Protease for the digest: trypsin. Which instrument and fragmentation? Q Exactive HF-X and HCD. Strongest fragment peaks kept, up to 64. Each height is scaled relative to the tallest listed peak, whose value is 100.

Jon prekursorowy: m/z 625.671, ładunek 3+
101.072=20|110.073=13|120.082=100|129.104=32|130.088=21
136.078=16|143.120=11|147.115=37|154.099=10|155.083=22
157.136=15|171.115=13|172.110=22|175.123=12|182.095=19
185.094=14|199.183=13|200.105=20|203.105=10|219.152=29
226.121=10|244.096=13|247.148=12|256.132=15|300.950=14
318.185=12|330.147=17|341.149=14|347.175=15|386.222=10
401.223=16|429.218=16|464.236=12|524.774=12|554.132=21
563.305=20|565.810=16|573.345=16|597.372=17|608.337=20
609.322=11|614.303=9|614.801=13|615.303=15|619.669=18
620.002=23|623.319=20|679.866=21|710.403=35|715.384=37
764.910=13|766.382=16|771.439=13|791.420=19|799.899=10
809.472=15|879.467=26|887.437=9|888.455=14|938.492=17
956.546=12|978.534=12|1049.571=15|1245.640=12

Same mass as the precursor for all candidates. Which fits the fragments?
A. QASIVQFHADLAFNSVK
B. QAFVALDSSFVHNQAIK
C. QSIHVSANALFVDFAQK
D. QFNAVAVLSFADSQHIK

B

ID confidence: confident
Interpreted peaks: 120.082 is imm(F); 147.115 is y1; 715.384 is y13(2+); 710.403 is y6; 129.104 is y1-18; 219.152 is internal FV-28; 620.002 is precursor-18(3+) iso1; 172.110 is a2; 130.088 is y1-17; 679.866 is y12(2+); 623.319 is y11(2+); 101.072 is a1; 200.105 is b2; 182.095 is b2-18; 619.669 is precursor-18(3+); 330.147 is b3-17; 573.345 is y5; 429.218 is b4-17; 565.810 is y10(2+); 809.472 is y7; 347.175 is b3; 110.073 is imm(H); 171.115 is internal VA; 247.148 is internal FV; 318.185 is internal AFV; 1245.640 is y11; 956.546 is y8; 143.120 is internal VA-28; 799.899 is b15-17(2+)